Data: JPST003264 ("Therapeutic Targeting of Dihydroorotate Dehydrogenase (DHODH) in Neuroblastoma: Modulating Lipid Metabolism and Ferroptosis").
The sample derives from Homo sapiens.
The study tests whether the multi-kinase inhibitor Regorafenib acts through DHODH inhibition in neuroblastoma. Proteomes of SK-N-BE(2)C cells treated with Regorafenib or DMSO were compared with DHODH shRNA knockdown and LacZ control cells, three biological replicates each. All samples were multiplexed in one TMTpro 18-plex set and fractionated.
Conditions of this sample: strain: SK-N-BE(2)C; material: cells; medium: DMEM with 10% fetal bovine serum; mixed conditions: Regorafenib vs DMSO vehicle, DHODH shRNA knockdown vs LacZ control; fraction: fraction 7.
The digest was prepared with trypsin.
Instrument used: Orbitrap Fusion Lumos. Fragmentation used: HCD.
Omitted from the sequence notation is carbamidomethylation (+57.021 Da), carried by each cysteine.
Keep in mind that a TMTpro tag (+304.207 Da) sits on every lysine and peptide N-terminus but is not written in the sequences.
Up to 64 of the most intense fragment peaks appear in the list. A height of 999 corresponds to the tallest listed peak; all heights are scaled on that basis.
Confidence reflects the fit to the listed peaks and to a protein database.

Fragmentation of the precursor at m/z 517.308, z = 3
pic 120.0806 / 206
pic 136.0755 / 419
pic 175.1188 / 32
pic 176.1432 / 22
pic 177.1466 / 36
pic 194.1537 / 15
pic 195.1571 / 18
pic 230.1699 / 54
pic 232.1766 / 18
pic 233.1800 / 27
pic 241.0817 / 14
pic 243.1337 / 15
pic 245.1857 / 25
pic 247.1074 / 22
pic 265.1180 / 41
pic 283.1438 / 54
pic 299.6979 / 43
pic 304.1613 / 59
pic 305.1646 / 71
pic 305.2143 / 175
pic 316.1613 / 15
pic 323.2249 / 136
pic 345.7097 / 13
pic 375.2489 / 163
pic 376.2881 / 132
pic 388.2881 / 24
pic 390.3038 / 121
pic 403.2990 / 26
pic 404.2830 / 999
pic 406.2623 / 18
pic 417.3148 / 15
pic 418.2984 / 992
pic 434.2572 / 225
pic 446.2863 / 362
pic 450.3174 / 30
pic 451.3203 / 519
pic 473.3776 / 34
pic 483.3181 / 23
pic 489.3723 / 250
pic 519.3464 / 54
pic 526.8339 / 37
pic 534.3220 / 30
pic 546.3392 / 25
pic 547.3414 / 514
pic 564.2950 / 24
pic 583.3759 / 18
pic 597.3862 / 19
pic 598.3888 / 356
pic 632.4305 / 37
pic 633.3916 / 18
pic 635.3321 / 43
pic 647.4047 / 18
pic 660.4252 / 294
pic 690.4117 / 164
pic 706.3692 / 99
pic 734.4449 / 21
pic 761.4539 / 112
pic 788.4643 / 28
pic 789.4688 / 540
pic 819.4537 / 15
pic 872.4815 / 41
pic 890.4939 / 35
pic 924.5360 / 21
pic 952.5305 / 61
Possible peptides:
  ELIEYFK [0.99]
PTMs: only the fixed ones
Cleavages seen: 6 of 6
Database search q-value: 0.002
Taxon: Homo sapiens
Labelled peaks:
451.3203: y1
598.3888: y2
299.6979: y2++
761.4539: y3
890.4939: y4
434.2572: b1
547.3414: b2
660.4252: b3
789.4688: b4
952.5305: b5
872.4815: y4-H2O
406.2623: a1
519.3464: a2
632.4305: a3
924.5360: a5
243.1337: int IE
120.0806: imm. F
136.0755: imm. Y
305.2143: intact tag